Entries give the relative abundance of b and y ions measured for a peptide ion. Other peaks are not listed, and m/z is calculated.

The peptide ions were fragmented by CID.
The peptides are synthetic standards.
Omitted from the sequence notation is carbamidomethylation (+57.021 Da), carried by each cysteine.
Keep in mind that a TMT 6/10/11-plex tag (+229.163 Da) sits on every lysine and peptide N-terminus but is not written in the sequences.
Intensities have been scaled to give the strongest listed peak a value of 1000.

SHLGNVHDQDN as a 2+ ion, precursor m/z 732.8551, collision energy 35
[248.088,30] <y(2)>
[317.202,20] <b(1)>
[369.708,20] <b(5)^2+>
[376.146,20] <y(3)>
[419.243,10] <b(6)^2+>
[454.261,90] <b(2)>
[487.772,170] <b(7)^2+>
[491.173,50] <y(4)>
[545.286,300] <b(8)^2+>
[567.345,150] <b(3)>
[574.758,30] <y(10)^2+>
[609.315,230] <b(9)^2+>
[624.367,40] <b(4)>
[628.232,180] <y(5)>
[666.828,1000] <b(10)^2+>
[738.410,70] <b(5)>
[837.478,320] <b(6)>
[841.344,40] <y(7)>
[898.365,30] <y(8)>
[974.537,160] <b(7)>
[1011.449,50] <y(9)>
[1089.564,140] <b(8)>
[1148.508,40] <y(10)>

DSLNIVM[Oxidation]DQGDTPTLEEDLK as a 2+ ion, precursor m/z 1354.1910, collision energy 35
[376.276,10] <y(1)>
[432.229,40] <b(2)>
[489.360,320] <y(2)>
[545.313,60] <b(3)>
[604.387,80] <y(3)>
[659.356,310] <b(4)>
[733.429,120] <y(4)>
[772.440,360] <b(5)>
[862.472,100] <y(5)>
[871.509,390] <b(6)>
[975.556,90] <y(6)>
[1018.544,70] <b(7)>
[1076.604,60] <y(7)>
[1133.571,470] <b(8)>
[1173.656,500] <y(8)>
[1261.630,110] <b(9)>
[1274.704,1000] <y(9)>
[1318.651,30] <b(10)>
[1389.731,60] <y(10)>
[1433.678,480] <b(11)>
[1446.753,220] <y(11)>
[1534.726,100] <b(12)>
[1574.811,270] <y(12)>
[1689.838,130] <y(13)>
[1732.826,10] <b(14)>
[1836.873,100] <y(14)>
[1845.910,30] <b(15)>
[1935.942,80] <y(15)>
[1974.953,40] <b(16)>

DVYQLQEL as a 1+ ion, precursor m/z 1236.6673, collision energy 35
[345.197,20] <b(1)>
[444.266,130] <b(2)>
[607.329,240] <b(3)>
[735.387,690] <b(4)>
[848.472,600] <b(5)>
[892.477,380] <y(7)>
[976.530,780] <b(6)>
[1105.573,1000] <b(7)>

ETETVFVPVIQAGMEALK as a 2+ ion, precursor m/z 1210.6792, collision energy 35
[359.213,10] <b(1)>
[376.276,30] <y(1)>
[460.260,20] <b(2)>
[489.360,20] <y(2)>
[560.397,50] <y(3)>
[589.303,70] <b(3)>
[689.440,30] <y(4)>
[690.351,130] <b(4)>
[789.419,260] <b(5)>
[820.480,20] <y(5)>
[877.501,70] <y(6)>
[936.488,540] <b(6)>
[948.539,70] <y(7)>
[1035.556,770] <b(7)>
[1076.597,80] <y(8)>
[1132.609,30] <b(8)>
[1189.681,80] <y(9)>
[1231.677,30] <b(9)>
[1288.750,10] <y(10)>
[1344.761,40] <b(10)>
[1385.802,1000] <y(11)>
[1472.820,20] <b(11)>
[1484.871,140] <y(12)>
[1543.857,20] <b(12)>
[1631.939,180] <y(13)>
[1731.008,30] <y(14)>
[1731.919,20] <b(14)>
[1832.055,30] <y(15)>
[1860.961,10] <b(15)>
[1931.999,10] <b(16)>

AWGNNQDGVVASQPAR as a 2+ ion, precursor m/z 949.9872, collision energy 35
[301.207,70] <b(1)>
[343.209,60] <y(3)>
[471.267,20] <y(4)>
[487.287,100] <b(2)>
[544.308,40] <b(3)>
[558.299,80] <y(5)>
[629.337,160] <y(6)>
[658.351,70] <b(4)>
[728.405,130] <y(7)>
[772.394,70] <b(5)>
[827.473,30] <y(8)>
[884.495,1000] <y(9)>
[900.453,100] <b(6)>
[999.522,110] <y(10)>
[1015.479,790] <b(7)>
[1072.501,50] <b(8)>
[1127.580,50] <y(11)>
[1171.569,130] <b(9)>
[1241.623,50] <y(12)>
[1270.638,110] <b(10)>
[1341.675,70] <b(11)>
[1355.666,40] <y(13)>
[1412.688,150] <y(14)>
[1428.707,30] <b(12)>
[1556.766,80] <b(13)>
[1598.767,130] <y(15)>
[1724.855,40] <b(15)>

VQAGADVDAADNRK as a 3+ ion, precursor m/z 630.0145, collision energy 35
[323.714,700] <y(3)^2+>
[329.239,90] <b(1)>
[376.276,80] <y(1)>
[381.227,20] <y(4)^2+>
[416.746,30] <y(5)^2+>
[452.264,1000] <y(6)^2+>
[457.297,70] <b(2)>
[509.778,20] <y(7)^2+>
[528.334,60] <b(3)>
[559.312,570] <y(8)^2+>
[585.356,40] <b(4)>
[616.825,20] <y(9)^2+>
[646.420,20] <y(3)>
[656.393,40] <b(5)>
[680.855,90] <y(11)^2+>
[716.373,100] <y(12)^2+>
[756.884,40] <b(13)^2+>
[761.447,10] <y(4)>
[771.420,490] <b(6)>
[780.402,130] <y(13)^2+>
[870.488,20] <b(7)>
[903.521,20] <y(6)>
[985.515,390] <b(8)>
[1127.589,10] <b(10)>
[1242.616,150] <b(11)>

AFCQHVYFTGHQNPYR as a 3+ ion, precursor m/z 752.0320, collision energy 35
[301.207,50] <b(1)>
[338.182,20] <y(2)>
[407.701,50] <y(6)^2+>
[435.235,160] <y(3)>
[436.212,120] <y(7)^2+>
[437.216,1000] <b(5)^2+>
[448.276,80] <b(2)>
[486.736,780] <y(8)^2+>
[549.278,180] <y(4)>
[560.270,100] <y(9)^2+>
[568.281,700] <b(7)^2+>
[608.306,170] <b(3)>
[641.816,340] <b(8)^2+>
[677.337,280] <y(5)>
[691.336,240] <y(11)^2+>
[692.339,140] <b(9)^2+>
[720.850,460] <b(10)^2+>
[736.365,620] <b(4)>
[759.865,20] <y(12)^2+>
[789.380,140] <b(11)^2+>
[814.395,320] <y(6)>
[823.895,30] <y(13)^2+>
[853.409,310] <b(12)^2+>
[871.417,510] <y(7)>
[873.424,360] <b(5)>
[903.910,20] <y(14)^2+>
[910.430,420] <b(13)^2+>
[958.957,20] <b(14)^2+>
[972.492,760] <b(6)>
[977.444,60] <y(15)^2+>
[1040.489,260] <b(15)^2+>
[1119.533,540] <y(9)>
[1135.556,60] <b(7)>
[1282.624,820] <b(8)>
[1381.665,100] <y(11)>
[1383.672,30] <b(9)>
[1440.693,30] <b(10)>

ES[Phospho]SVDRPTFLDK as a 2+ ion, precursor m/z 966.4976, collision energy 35
[359.213,90] <b(1)>
[376.276,920] <y(1)>
[475.281,30] <y(6)^2+>
[491.303,70] <y(2)>
[492.223,20] <b(6)^2+>
[526.211,50] <b(2)>
[540.750,20] <b(7)^2+>
[553.332,150] <y(7)^2+>
[591.274,50] <b(8)^2+>
[604.387,70] <y(3)>
[613.243,40] <b(3)>
[660.380,30] <y(9)^2+>
[664.808,20] <b(9)^2+>
[703.896,80] <y(10)^2+>
[712.312,60] <b(4)>
[721.350,50] <b(10)^2+>
[751.455,150] <y(4)>
[787.395,130] <y(11)^2+>
[827.339,820] <b(5)>
[852.503,130] <y(5)>
[949.556,410] <y(6)>
[983.440,90] <b(6)>
[1080.492,10] <b(7)>
[1105.657,1000] <y(7)>
[1181.540,10] <b(8)>
[1220.684,70] <y(8)>
[1319.752,40] <y(9)>
[1328.609,30] <b(9)>
[1406.784,140] <y(10)>
[1441.693,70] <b(10)>
[1556.719,500] <b(11)>
[1573.782,80] <y(11)>

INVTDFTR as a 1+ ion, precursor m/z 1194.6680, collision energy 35
[343.254,30] <b(1)>
[423.235,390] <y(3)>
[457.297,130] <b(2)>
[538.262,50] <y(4)>
[556.366,150] <b(3)>
[639.310,40] <y(5)>
[657.413,110] <b(4)>
[738.378,50] <y(6)>
[772.440,1000] <b(5)>
[852.421,60] <y(7)>
[919.509,340] <b(6)>
[1020.556,480] <b(7)>

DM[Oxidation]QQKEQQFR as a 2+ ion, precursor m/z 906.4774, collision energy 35
[345.197,89] <b(1)>
[450.246,22] <y(3)>
[492.233,22] <b(2)>
[578.305,278] <y(4)>
[620.291,144] <b(3)>
[707.347,78] <y(5)>
[734.382,1000] <y(9)^2+>
[745.887,56] <b(8)^2+>
[819.422,111] <b(9)^2+>
[1064.605,44] <y(6)>
[1105.608,33] <b(5)>
[1192.664,33] <y(7)>
[1234.650,189] <b(6)>
[1320.722,22] <y(8)>
[1362.709,22] <b(7)>
[1467.758,89] <y(9)>
[1490.767,33] <b(8)>
[1637.836,67] <b(9)>

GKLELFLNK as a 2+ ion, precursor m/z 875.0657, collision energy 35
[287.192,20] <b(1)>
[375.739,20] <y(4)^2+>
[376.276,460] <y(1)>
[443.792,110] <b(4)^2+>
[490.319,710] <y(2)>
[500.334,80] <b(5)^2+>
[573.868,190] <b(6)^2+>
[603.403,710] <y(3)>
[630.410,180] <b(7)^2+>
[644.450,700] <b(2)>
[687.431,330] <b(8)^2+>
[731.974,270] <y(8)^2+>
[750.471,840] <y(4)>
[757.534,500] <b(3)>
[863.555,760] <y(5)>
[886.576,1000] <b(4)>
[992.598,590] <y(6)>
[999.660,690] <b(5)>
[1105.682,580] <y(7)>
[1146.729,820] <b(6)>
[1259.813,740] <b(7)>
[1373.856,740] <b(8)>
[1462.940,90] <y(8)>

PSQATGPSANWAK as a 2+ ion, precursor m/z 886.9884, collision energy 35
[327.223,13] <b(1)>
[376.276,823] <y(1)>
[414.255,215] <b(2)>
[447.313,342] <y(2)>
[453.256,25] <y(6)^2+>
[530.293,13] <y(8)^2+>
[542.314,607] <b(3)>
[580.817,25] <y(9)^2+>
[613.351,583] <b(4)>
[616.335,63] <y(10)^2+>
[633.392,1000] <y(3)>
[680.365,13] <y(11)^2+>
[714.398,671] <b(5)>
[747.435,430] <y(4)>
[771.420,532] <b(6)>
[818.472,279] <y(5)>
[868.473,101] <b(7)>
[905.504,63] <y(6)>
[955.505,190] <b(8)>
[1002.557,456] <y(7)>
[1026.542,190] <b(9)>
[1059.578,671] <y(8)>
[1140.585,228] <b(10)>
[1160.626,570] <y(9)>
[1231.663,367] <y(10)>
[1326.664,152] <b(11)>
[1359.722,63] <y(11)>
[1397.701,354] <b(12)>
[1446.754,76] <y(12)>

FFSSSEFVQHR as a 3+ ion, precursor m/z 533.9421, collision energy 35
[156.593,10] <y(2)^2+>
[175.119,190] <y(1)>
[220.622,30] <y(3)^2+>
[270.156,80] <y(4)^2+>
[312.178,300] <y(2)>
[343.690,270] <y(5)^2+>
[377.239,80] <b(1)>
[408.212,60] <y(6)^2+>
[440.236,1000] <y(3)>
[451.728,120] <y(7)^2+>
[495.244,100] <y(8)^2+>
[524.307,310] <b(2)>
[539.305,440] <y(4)>
[611.339,220] <b(3)>
[612.294,110] <y(10)^2+>
[686.373,730] <y(5)>
[698.371,340] <b(4)>
[713.354,150] <b(10)^2+>
[785.403,240] <b(5)>
[815.416,140] <y(6)>
[902.448,50] <y(7)>
[914.446,680] <b(6)>
[989.480,10] <y(8)>
[1061.514,230] <b(7)>
[1160.583,40] <b(8)>
[1288.641,30] <b(9)>

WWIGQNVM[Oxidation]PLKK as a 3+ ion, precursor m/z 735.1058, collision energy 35
[376.276,333] <y(1)>
[472.339,666] <y(4)^2+>
[545.857,333] <y(5)^2+>
[602.329,333] <b(2)>
[715.413,1000] <b(3)>
[716.442,666] <y(8)^2+>
[801.494,333] <y(10)^2+>
[894.534,666] <y(11)^2+>
[943.670,1000] <y(4)>
[1014.536,333] <b(6)>